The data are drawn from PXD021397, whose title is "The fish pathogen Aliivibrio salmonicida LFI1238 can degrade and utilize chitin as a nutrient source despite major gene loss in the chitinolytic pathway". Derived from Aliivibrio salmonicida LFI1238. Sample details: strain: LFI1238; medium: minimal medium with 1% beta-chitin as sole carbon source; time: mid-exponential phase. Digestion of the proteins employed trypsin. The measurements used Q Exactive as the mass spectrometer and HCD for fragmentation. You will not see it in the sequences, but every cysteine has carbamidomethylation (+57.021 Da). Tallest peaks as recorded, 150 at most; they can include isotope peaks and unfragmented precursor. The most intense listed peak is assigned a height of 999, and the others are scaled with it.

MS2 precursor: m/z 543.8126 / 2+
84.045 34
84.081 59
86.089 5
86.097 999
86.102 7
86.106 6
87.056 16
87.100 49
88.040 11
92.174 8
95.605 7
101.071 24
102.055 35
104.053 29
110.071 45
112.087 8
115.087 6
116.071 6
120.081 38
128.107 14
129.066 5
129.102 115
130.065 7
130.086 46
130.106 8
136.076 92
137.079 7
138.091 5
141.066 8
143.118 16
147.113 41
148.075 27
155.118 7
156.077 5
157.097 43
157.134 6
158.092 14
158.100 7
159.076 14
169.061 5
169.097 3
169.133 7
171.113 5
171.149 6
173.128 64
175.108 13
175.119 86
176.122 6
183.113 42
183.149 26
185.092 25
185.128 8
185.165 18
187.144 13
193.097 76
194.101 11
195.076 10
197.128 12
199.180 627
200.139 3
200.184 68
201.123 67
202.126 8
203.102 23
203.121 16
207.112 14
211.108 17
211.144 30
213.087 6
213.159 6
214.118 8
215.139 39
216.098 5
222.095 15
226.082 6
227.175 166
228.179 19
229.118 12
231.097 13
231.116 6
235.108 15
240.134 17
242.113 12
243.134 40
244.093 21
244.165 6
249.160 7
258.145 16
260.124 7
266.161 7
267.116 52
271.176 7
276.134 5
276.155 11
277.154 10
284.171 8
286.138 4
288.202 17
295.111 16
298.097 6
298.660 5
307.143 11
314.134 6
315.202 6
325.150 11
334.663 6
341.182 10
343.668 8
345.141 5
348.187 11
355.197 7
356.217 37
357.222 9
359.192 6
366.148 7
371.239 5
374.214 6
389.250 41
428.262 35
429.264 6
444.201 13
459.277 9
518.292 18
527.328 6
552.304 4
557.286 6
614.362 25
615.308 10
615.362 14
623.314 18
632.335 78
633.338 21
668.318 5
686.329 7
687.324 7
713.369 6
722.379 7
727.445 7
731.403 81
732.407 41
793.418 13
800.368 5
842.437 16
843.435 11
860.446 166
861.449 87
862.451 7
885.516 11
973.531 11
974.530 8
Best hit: LIEVNETIR
Certainty: confident, 99%
Other candidates: none
Elemental formula: C47H83N13O16 | Monoisotopic mass: 1085.6081 Da | Precursor mass error: +2.4 ppm | Bonds covered: 8 of 8 | Protein: Ketol-acid reductoisomerase (NADP(+)) (ilvC, B6EP33) | Residues: 461-469 | Taxon: Aliivibrio salmonicida | Order not shown by the fragments: none
Interpreted peaks:
- 175.119: y1
- 288.202: y2
- 389.250: y3
- 518.292: y4
- 632.335: y5
- 731.403: y6
- 860.446: y7
- 973.531: y8
- 227.175: b2
- 356.217: b3
- 158.092: y1-NH3
- 271.176: y2-NH3
- 371.239: y3-H2O
- 615.308: y5-NH3
- 842.437: y7-H2O
- 552.304: b5-NH3
- 199.180: a2
- 187.144: int(TI-CO)
- 197.128: int(TI-H2O)
- 201.123: int(EV-CO)
- 203.102: int(ET-CO)
- 211.108: int(EV-H2O)
- 213.087: int(ET-H2O)
- 214.118: int(VN)
- 215.139: int(TI)
- 216.098: int(NE-CO)
- 226.082: int(NE-H2O)
- 229.118: int(EV)
- 231.097: int(ET)
- 243.134: int(IE)
- 244.093: int(NE)
- 345.141: int(NET)
- 84.045: immonium E-H2O
- 86.097: immonium L/I
- 87.056: immonium N
- 102.055: immonium E
- 112.087: immonium R-NH3
- 176.122: y1 isotope
- 200.184: a2 isotope
- 202.126: int(EV-CO) isotope
- 228.179: b2 isotope
- 357.222: b3 isotope
- 633.338: y5 isotope
- 732.407: y6 isotope
- 843.435: y7-H2O isotope
- 861.449: y7 isotope
- 862.451: y7 2nd isotope
- 974.530: y8 isotope